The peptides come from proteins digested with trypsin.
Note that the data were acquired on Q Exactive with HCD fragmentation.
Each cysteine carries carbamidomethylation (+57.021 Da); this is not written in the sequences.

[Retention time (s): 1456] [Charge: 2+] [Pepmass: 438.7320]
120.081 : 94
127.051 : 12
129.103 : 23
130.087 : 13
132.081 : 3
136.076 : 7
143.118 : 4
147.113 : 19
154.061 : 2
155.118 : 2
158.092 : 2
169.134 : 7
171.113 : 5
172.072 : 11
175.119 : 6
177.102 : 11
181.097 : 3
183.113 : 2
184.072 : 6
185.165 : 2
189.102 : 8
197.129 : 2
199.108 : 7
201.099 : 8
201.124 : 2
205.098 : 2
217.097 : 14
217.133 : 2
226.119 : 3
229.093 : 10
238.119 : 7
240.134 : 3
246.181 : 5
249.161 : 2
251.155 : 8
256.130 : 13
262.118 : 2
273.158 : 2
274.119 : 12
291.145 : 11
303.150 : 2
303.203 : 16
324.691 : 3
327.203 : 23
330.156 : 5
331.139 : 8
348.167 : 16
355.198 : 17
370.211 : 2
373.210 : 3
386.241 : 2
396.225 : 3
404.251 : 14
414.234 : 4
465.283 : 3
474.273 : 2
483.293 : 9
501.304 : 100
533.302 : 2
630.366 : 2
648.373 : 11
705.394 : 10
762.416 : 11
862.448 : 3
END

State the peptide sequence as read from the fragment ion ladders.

Precursor m/z 438.7320 at 2+ works out to 875.449 Da neutral mass.

The y series is read from the C-terminus and starts from water plus a proton (19.018):
y1 147.113: +128.095 = K
y2 246.181: +99.068 = V
y3 303.203: +57.022 = G
y4 404.251: +101.048 = T
y5 501.304: +97.053 = P
y6 648.373: +147.069 = F
y7 705.394: +57.021 = G
y8 762.416: +57.022 = G
From the last y ion to the intact peptide (MH+): 114.04 = a mass that would fit N, or G + G

b fragments, read from the N-terminus, starting with one proton (1.007):
b? 172.072: +171.065 = maybe G + N; order not shown
b? 229.093: +57.021 = G

These singly charged ions give only part of the sequence: <114.04>GGFPTGVK.

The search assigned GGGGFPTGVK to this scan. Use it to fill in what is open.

GG accounts for the 114.04 gap (calc. 114.043).
The peptide's calculated mass is 875.450 Da.

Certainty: 0.99
Identified fragments: y1 = 147.113, y2 = 246.181, y3 = 303.203, y4 = 404.251, y5 = 501.304, y5++ = 251.155, y6 = 648.373, y6++ = 324.691, y7 = 705.394, y8 = 762.416, b3 = 172.072, b4 = 229.093, y1-H2O = 129.103, y1-NH3 = 130.087, y4-H2O = 386.241, y5-H2O = 483.293, y6-H2O = 630.366, b3-H2O = 154.061, a4 = 201.099, int PT-CO = 171.113, int GF-CO = 177.102, int PT-H2O = 181.097, int PT = 199.108, int GF = 205.098, int PTG-H2O = 238.119, int PTG = 256.130, int GGF = 262.118, int PTGV = 355.198, imm F = 120.081